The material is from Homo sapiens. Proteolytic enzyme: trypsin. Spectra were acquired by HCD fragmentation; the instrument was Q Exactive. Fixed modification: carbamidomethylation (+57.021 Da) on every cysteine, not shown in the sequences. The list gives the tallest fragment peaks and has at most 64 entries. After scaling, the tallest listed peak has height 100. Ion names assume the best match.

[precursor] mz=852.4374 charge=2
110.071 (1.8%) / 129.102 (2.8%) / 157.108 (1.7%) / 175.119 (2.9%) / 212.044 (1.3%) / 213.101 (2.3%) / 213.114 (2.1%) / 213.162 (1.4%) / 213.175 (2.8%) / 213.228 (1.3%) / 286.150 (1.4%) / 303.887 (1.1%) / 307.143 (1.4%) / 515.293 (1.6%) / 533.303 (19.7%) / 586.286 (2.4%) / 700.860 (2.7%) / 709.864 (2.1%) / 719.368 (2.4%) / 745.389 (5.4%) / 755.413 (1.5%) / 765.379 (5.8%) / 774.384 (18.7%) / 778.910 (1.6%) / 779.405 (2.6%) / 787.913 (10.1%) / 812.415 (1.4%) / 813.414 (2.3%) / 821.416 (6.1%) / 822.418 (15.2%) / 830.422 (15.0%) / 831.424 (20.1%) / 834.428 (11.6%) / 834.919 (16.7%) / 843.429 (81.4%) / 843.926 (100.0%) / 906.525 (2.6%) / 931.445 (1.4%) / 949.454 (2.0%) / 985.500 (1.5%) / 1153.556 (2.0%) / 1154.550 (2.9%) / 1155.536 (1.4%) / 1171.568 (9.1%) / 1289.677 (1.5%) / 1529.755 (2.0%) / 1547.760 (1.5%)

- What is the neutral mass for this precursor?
  1702.860 Da, from (m/z − 1.00728) × 2.

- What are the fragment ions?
  y_1-H2O = 157.108, y_1 = 175.119, b_2 = 286.150, y_5-H2O = 515.293, y_5 = 533.303, b_10++ = 586.286, y_13-H2O++ = 700.860, y_13++ = 709.864, y_7 = 719.368, b_6 = 755.413, b_14++ = 765.379, y_14-H2O++ = 778.910, y_14-NH3++ = 779.405, y_14++ = 787.913, p-H2O++ = 843.429, p-NH3++ = 843.926, y_9-H2O = 931.445, y_9 = 949.454, b_8 = 985.500, b_10-H2O = 1153.556, b_10-NH3 = 1154.550, b_10 = 1171.568, y_12 = 1289.677, b_14 = 1529.755

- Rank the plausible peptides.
  EREALRTEADTISGR
Estimated confidence: high

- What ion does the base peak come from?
  m/z 843.926 = p-NH3++; the whole peptide after loss of ammonia.

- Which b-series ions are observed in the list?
  b2, b6, b8, b10 and b14.

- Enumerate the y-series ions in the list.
  y1, y5, y7, y9, y12, y13 and y14.